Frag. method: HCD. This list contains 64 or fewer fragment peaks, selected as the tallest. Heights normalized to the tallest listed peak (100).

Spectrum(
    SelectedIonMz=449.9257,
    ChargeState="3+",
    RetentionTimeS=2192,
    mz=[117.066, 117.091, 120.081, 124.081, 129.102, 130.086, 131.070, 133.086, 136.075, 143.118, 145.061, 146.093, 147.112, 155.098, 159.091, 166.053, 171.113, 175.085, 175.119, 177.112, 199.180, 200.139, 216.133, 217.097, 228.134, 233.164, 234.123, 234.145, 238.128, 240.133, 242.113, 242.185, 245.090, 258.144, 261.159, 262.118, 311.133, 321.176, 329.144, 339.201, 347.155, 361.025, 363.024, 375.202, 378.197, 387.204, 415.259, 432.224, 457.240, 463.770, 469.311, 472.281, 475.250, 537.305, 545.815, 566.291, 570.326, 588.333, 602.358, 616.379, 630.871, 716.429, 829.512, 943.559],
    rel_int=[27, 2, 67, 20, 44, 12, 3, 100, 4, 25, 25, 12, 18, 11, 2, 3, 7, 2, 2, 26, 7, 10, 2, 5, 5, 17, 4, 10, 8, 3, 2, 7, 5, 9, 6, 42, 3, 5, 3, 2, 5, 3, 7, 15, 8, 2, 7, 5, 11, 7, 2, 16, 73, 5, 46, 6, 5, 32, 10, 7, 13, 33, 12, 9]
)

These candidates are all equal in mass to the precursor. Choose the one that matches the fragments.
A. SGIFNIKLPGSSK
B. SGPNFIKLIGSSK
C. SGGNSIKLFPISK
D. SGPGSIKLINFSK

Result: A, SGIFNIKLPGSSK. A count of matched b and y ions gives 17 for A, 8 for B, 5 for C and 6 for D.

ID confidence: 0.99
Explained peaks: 117.066 is a2; 120.081 is F immonium; 129.102 is y1-H2O; 130.086 is y1-NH3; 143.118 is internal GI-CO; 145.061 is b2; 147.112 is y1; 171.113 is internal GI; 200.139 is internal NI-CO; 216.133 is y2-H2O; 228.134 is internal NI; 233.164 is internal IF-CO; 234.123 is internal FN-CO; 234.145 is y2; 238.128 is y5(2+); 240.133 is b3-H2O; 242.113 is internal PGS; 242.185 is internal IK; 258.144 is b3; 261.159 is internal IF; 262.118 is internal FN; 321.176 is y3; 329.144 is internal PGSS; 375.202 is internal IFN; 378.197 is y4; 387.204 is b4-H2O; 415.259 is y8(2+); 432.224 is internal GIFN; 457.240 is y5-H2O; 463.770 is y9-NH3(2+); 469.311 is internal NIKL; 472.281 is y9(2+); 475.250 is y5; 537.305 is y10-NH3(2+); 545.815 is y10(2+); 570.326 is y6-H2O; 588.333 is y6; 602.358 is y11(2+); 630.871 is y12(2+); 716.429 is y7; 829.512 is y8; 943.559 is y9